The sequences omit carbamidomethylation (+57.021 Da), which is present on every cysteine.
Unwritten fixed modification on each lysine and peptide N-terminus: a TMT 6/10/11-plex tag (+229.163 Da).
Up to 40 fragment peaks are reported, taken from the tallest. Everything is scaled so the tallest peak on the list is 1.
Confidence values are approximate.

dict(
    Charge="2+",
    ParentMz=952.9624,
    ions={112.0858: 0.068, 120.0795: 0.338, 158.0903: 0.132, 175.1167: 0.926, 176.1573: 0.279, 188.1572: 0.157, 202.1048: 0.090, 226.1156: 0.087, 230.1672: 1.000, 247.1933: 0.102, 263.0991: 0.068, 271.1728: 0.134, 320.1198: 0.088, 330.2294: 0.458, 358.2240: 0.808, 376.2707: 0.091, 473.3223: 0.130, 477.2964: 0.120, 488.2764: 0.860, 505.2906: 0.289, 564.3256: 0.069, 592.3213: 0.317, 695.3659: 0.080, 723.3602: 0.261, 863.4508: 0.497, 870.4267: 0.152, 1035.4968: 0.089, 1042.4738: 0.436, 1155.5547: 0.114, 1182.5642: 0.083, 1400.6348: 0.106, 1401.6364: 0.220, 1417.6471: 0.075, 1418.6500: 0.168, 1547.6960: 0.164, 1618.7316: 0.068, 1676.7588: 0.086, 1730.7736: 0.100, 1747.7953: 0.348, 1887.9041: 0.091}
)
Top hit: QFSMFGDLFDEAIR
Confidence in the match: 90%
Competing matches: none found
Modifications: only the fixed ones; Formula: C84[13C]4H130N19[15N]O25S; Monoisotopic mass: 1903.9341 Da; Precursor error: -12.5 ppm; Intensity explained: 79%; Cleavages seen: 9 of 13; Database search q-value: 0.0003; Protein match: Trafficking protein particle complex subunit 11 domain-containing protein (NEMVEDRAFT_v1g219293, A7SY06); Residues: 320-333; Species: Nematostella vectensis; Order not fixed by the main ion series: G6-D7, F9-D10, E11-I13
Peak annotations: imm(R-NH3) = 112.0858; imm(F) = 120.0795; y1-NH3 = 158.0903; y1 = 175.1167; intact tag = 230.1672; internal FD = 263.0991; y2-NH3 = 271.1728; internal FGD = 320.1198; a1 = 330.2294; b1 = 358.2240; a2 = 477.2964; y4 = 488.2764; b2 = 505.2906; a3 = 564.3256; b3 = 592.3213; a4 = 695.3659; b4 = 723.3602; y7 = 863.4508; b5 = 870.4267; y9 = 1035.4968; b7 = 1042.4738; b8 = 1155.5547; y10 = 1182.5642; y12 = 1400.6348; b10 = 1417.6471; y13 = 1547.6960

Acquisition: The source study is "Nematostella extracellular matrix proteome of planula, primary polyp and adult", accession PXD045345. Source organism: Nematostella vectensis. Experimental condition: material: decellularized mesoglea (extracellular matrix). The proteins underwent trypsin digestion. Analysis was carried out on Q Exactive.